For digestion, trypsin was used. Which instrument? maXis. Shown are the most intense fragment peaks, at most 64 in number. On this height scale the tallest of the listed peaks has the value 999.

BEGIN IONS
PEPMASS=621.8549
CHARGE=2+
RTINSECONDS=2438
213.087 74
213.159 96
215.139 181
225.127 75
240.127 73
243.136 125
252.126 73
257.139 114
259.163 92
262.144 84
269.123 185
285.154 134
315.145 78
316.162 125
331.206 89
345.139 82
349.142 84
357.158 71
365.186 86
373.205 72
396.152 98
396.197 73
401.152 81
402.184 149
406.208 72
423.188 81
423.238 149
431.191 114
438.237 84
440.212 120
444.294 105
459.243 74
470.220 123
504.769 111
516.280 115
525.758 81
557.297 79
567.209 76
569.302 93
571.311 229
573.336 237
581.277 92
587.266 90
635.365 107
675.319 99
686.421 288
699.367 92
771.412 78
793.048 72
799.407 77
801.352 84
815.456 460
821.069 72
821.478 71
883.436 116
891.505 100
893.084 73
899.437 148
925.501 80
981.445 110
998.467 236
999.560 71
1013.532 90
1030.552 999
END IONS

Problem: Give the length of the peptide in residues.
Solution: The peptide is 11 residues long.

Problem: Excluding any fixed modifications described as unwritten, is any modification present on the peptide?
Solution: No, none.

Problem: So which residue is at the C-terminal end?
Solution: It is arginine (R).

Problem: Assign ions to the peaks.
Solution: {"1030.552": "y9+", "815.456": "y7+", "686.421": "y6+", "573.336": "y5+", "444.294": "y4+", "213.159": "b2+", "1013.532": "y9-NH3+", "331.206": "y3+", "345.139": "int(SQE)", "925.501": "y8-H2O+", "557.297": "b5+", "799.407": "b7+"}

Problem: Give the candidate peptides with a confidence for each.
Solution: {"LVSQELEIVGR": "high, 99%"}

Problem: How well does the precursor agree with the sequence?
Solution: The m/z should be 621.8563 in theory, so the error is -2.2 ppm.

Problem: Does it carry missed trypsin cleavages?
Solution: Missed sites: 0.